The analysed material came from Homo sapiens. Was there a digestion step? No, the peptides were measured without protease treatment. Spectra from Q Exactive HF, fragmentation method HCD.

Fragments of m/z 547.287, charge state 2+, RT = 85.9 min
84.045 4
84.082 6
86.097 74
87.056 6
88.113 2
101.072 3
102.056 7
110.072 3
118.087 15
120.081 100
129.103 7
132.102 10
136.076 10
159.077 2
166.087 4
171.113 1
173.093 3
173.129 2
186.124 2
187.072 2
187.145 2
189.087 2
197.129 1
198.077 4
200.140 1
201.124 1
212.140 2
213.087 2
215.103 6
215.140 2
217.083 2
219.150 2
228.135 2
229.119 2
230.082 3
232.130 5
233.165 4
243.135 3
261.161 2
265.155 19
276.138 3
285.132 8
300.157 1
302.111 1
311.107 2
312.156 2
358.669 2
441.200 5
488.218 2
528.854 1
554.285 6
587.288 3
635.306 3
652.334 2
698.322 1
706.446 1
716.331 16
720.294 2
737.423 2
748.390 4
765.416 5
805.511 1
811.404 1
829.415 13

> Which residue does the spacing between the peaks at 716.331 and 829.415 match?
A difference of 113.084 is observed; it matches leucine or isoleucine (L/I), residue mass 113.084.

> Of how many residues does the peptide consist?
9 residues in total.

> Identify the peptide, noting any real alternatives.
KM(ox)PDVELFV, 0.99

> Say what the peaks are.
84.045: immonium E-H2O, 84.082: immonium K-NH3, 86.097: immonium L/I, 102.056: immonium E, 118.087: y1, 120.081: immonium F, 201.124: int(VE-CO), 212.140: b2-CH4SO, 213.087: int(PD), 215.103: int(DV), 215.140: int(EL-CO), 229.119: int(VE), 233.165: int(LF-CO), 243.135: int(EL), 261.161: int(LF), 265.155: y2, 276.138: b2, 312.156: int(PDV), 358.669: b6^2, 441.200: int(PDVE), 488.218: b4, 554.285: int(PDVEL), 587.288: b5, 652.334: b6-CH4SO, 698.322: b6-H2O, 716.331: b6, 765.416: b7-CH4SO, 811.404: b7-H2O, 829.415: b7